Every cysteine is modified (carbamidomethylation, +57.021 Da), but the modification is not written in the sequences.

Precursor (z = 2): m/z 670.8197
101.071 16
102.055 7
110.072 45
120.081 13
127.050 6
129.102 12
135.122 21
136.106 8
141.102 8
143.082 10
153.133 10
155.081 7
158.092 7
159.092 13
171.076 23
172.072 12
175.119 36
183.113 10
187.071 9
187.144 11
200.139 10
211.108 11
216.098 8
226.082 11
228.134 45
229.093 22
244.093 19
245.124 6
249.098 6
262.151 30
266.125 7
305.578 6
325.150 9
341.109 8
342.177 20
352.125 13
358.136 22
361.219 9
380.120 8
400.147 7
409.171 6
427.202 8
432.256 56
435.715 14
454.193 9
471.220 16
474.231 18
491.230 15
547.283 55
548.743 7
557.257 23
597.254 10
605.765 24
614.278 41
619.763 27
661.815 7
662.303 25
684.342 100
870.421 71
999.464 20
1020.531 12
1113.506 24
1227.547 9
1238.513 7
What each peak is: {"175.119": "y1", "262.151": "y2", "361.219": "y3", "432.256": "y4", "547.283": "y5", "684.342": "y6", "870.421": "y7", "435.715": "y7²⁺", "999.464": "y8", "1113.506": "y9", "557.257": "y9²⁺", "1227.547": "y10", "614.278": "y10²⁺", "228.134": "b2", "342.177": "b3", "471.220": "b4", "158.092": "y1-NH3", "245.124": "y2-NH3", "427.202": "y7-NH3²⁺", "491.230": "y8-H2O²⁺", "548.743": "y9-NH3²⁺", "605.765": "y10-NH3²⁺", "211.108": "b2-NH3", "325.150": "b3-NH3", "454.193": "b4-NH3", "200.139": "a2", "661.815": "parent-H2O²⁺", "662.303": "parent-NH3²⁺", "187.071": "int DA", "216.098": "int NE-CO", "226.082": "int NE-H2O", "229.093": "int NN", "244.093": "int NE", "358.136": "int NNE", "102.055": "imm E", "110.072": "imm H", "159.092": "imm W"}
Possible sequences:
* INNEWHDAVSR [secure]
Calculated mass: 1339.6269 Da
Intensity explained: 74%
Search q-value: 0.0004
Protein: Aldehyde dehydrogenase, mitochondrial (Aldh2, P47738)
Residues: 43-53
Taxon: Mus musculus
Measured neutral mass: 1339.625 Da
Order not fixed by the main ion series: none

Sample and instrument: The sample was sourced from Mus musculus. Recorded for this sample: treatment: pulsed SILAC heavy lysine diet. Protein digestion was performed with trypsin. The fragmentation method was HCD.